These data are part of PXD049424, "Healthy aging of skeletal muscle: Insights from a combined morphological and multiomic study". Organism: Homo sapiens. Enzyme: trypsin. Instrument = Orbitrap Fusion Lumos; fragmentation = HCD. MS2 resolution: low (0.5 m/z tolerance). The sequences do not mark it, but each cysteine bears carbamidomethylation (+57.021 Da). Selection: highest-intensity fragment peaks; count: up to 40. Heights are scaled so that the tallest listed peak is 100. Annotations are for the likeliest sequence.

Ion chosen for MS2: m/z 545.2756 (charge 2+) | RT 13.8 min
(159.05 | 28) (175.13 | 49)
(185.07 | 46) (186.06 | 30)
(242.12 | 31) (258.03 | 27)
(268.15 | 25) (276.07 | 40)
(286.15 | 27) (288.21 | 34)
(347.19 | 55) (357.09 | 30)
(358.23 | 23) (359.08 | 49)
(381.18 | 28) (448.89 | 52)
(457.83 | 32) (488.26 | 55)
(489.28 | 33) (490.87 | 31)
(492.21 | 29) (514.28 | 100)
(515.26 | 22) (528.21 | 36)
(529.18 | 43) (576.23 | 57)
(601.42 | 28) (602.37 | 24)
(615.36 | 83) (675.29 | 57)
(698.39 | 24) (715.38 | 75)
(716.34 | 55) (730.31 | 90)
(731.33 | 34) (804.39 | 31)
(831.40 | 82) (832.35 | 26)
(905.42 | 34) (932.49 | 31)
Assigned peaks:
m/z 175.13: y(1)
m/z 488.26: y(4)
m/z 601.42: y(5)
m/z 715.38: y(6)
m/z 276.07: b(2)
m/z 286.15: y(2)-NH3
m/z 698.39: y(6)-NH3
m/z 258.03: b(2)-H2O
m/z 357.09: b(3)-H2O
m/z 347.19: a(3)
Top candidate: (fo)-CSVNLANKR
Probability: 70%
Next best: CS(fo)VNLANKR (prob. 20%)